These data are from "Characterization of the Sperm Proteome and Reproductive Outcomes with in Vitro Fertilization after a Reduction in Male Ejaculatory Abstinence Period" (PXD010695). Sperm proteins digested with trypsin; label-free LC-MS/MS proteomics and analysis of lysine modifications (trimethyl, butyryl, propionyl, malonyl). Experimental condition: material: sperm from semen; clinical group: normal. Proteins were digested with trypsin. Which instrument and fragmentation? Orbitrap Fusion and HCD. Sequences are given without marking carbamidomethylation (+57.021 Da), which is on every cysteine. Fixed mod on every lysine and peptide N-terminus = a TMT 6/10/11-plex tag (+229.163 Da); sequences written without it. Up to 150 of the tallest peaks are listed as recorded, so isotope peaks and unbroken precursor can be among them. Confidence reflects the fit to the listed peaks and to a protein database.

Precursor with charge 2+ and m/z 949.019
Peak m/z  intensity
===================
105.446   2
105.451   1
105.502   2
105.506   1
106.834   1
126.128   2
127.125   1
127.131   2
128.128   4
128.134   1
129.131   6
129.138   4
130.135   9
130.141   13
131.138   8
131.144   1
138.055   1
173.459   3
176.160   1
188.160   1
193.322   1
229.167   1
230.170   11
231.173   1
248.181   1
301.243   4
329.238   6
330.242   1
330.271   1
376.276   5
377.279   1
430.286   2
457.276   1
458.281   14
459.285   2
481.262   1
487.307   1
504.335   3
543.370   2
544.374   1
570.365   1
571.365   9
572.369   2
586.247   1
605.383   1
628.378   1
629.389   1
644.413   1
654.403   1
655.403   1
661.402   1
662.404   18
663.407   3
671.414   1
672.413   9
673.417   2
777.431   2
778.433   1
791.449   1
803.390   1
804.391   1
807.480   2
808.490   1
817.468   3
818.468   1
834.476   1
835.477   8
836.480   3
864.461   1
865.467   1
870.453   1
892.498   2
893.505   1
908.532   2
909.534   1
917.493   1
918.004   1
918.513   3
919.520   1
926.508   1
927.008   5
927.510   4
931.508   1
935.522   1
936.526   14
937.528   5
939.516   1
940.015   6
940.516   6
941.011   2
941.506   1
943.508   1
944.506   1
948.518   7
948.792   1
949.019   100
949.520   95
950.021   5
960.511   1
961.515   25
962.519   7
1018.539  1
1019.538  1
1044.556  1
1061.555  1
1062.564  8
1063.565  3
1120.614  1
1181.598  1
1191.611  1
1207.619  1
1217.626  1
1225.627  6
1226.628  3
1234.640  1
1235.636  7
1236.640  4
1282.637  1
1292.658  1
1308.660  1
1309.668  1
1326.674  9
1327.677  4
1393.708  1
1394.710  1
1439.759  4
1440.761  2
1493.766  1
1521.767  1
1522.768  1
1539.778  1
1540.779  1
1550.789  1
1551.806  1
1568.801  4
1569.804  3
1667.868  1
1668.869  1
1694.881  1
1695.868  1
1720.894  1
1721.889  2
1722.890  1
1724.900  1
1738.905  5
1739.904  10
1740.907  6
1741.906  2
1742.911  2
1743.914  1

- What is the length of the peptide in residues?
  13 residues.

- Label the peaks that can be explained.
  y1 +K 376.276 | y2 +Q 504.335 | y3 +T 605.383 | y4 +G 662.404 | y5 +D 777.431 | y6 +S 864.461 | y7 +P 961.515 | y7++ 481.262 | y8 +T 1062.564 | y9 +Y 1225.627 | y10 +T 1326.674 | y11 +I 1439.759 | y12 +E 1568.801 | b1 +V 329.238 | b2 +E 458.281 | b3 +I 571.365 | b4 +T 672.413 | b5 +Y 835.477 | b6 +T 936.526 | b8 +PS 1120.614 | b9 +D 1235.636 | b10 +G 1292.658 | b11 +T 1393.708 | b12 +Q 1521.767 | y2-NH3 487.307 | y7-H2O 943.508 | y8-H2O 1044.556 | y9-H2O 1207.619 | y10-H2O 1308.660 | y12-H2O 1550.789 | b4-H2O 654.403 | b5-H2O 817.468 | b6-H2O 918.513 | b9-H2O 1217.626 | a1 301.243 | a2 430.286 | a3 543.370 | a5 807.480 | a6 908.532 | a12 1493.766 | precursor-H2O++ 940.015 | precursor++ 949.019 | internal PSDGTQ 586.247 | cleaved tag 230.170 | tag reporter 126.128 | tag reporter 127.125 | tag reporter 127.131 | tag reporter 128.128 | tag reporter 128.134 | tag reporter 129.131 | tag reporter 129.138 | tag reporter 130.135 | tag reporter 130.141 | tag reporter 131.138 | tag reporter 131.144 | cleaved tag M+1 231.173 | b1 M+1 330.242 | y1 M+1 377.279 | b2 M+1 459.285 | a3 M+1 544.374 | b3 M+1 572.369 | b4-H2O M+1 655.403 | y4 M+1 663.407 | b4 M+1 673.417 | y5 M+1 778.433 | a5 M+1 808.490 | b5-H2O M+1 818.468 | b5 M+1 836.480 | y6 M+1 865.467 | a6 M+1 909.534 | b6-H2O M+1 919.520 | b6 M+1 937.528 | precursor-H2O++ M+1 940.516 | precursor-H2O++ M+2 941.011 | precursor-H2O++ M+3 941.506 | y7-H2O M+1 944.506 | precursor++ M+1 949.520 | precursor++ M+2 950.021 | y7 M+1 962.519 | y8 M+1 1063.565 | y9 M+1 1226.628 | b9 M+1 1236.640 | y10-H2O M+1 1309.668 | y10 M+1 1327.677 | b11 M+1 1394.710 | y11 M+1 1440.761 | b12 M+1 1522.768 | y12 M+1 1569.804

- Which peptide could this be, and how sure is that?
  VEITYTPSDGTQK (confidence 0.99)

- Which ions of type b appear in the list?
  b1, b2, b3, b4, b5, b6, b8, b9, b10, b11 and b12.